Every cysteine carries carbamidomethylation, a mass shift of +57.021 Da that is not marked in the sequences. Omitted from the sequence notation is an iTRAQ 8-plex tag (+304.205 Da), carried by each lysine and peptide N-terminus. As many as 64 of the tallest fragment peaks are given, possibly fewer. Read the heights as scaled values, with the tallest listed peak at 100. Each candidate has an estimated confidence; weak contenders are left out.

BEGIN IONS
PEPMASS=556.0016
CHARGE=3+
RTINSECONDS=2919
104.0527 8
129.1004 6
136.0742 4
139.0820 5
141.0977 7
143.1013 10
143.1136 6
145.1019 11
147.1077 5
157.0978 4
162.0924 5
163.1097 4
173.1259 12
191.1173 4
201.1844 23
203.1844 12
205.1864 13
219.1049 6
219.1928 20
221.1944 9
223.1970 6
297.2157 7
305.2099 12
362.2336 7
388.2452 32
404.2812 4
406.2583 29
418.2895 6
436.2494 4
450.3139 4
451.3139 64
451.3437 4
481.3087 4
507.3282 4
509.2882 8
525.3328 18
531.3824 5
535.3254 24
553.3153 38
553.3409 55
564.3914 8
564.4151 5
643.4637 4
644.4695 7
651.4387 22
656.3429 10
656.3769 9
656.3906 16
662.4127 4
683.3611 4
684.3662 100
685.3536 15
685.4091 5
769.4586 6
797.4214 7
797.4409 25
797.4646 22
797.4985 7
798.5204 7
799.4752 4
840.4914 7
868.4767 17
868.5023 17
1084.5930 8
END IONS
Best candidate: TFMLAFSLK
P(correct): 0.99
Alternative assignments: none
Intensity explained: 42% | Cleavages seen: 7 of 8 | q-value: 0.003 | Neutral mass: 1664.983 Da
Fragment assignments: 104.0527 (M immonium), 305.2099 (cleaved tag), 406.2583 (b(1)+), 451.3139 (y(1)+), 525.3328 (a(2)+), 535.3254 (b(2)-H2O+), 564.3914 (y(2)+), 651.4387 (y(3)+), 656.3769 (a(3)+), 684.3662 (b(3)+), 769.4586 (a(4)+), 797.4646 (b(4)+), 840.4914 (a(5)+), 868.5023 (b(5)+), 1084.5930 (b(7)-H2O+)

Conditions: This sample is of Felis catus origin. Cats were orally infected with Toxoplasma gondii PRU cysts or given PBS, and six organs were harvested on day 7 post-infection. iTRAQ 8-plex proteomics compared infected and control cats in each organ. Experimental condition: time: 7 days post-infection. Proteolysis: trypsin. Mass spectrometer used: TripleTOF 5600.